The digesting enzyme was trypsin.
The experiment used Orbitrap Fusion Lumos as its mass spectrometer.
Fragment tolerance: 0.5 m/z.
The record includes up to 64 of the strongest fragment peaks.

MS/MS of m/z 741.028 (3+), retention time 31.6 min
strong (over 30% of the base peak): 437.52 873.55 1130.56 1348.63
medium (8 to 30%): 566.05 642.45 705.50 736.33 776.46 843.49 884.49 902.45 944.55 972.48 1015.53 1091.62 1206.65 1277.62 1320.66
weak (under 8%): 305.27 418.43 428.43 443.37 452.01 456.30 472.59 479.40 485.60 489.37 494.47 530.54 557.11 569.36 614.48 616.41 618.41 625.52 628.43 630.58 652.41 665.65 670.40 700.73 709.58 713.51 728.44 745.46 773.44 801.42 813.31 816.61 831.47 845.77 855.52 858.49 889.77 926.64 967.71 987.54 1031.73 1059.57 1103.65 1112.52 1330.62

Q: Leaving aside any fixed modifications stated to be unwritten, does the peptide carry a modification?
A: No, none to report.

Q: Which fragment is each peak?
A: 305.27 y3, 418.43 y4, 437.52 y9^2, 489.37 y5, 566.05 b11^2, 616.41 b6, 618.41 y6, 705.50 y7, 773.44 a8, 776.46 y8, 801.42 b8, 855.52 y9-18, 873.55 y9, 884.49 b9-18, 902.45 b9, 926.64 y10-18, 944.55 y10, 967.71 y19^2, 987.54 a10, 1015.53 b10, 1091.62 y11, 1112.52 b11-18, 1130.56 b11, 1206.65 y12, 1277.62 b12, 1320.66 a13, 1330.62 b13-18, 1348.63 b13

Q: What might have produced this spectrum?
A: ASEDGRGQTIDFAPASEALTGK - 0.99

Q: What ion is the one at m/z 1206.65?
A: m/z 1206.65 is labelled y12, which refers to the last 12 residues (DFAPASEALTGK), charge 1+.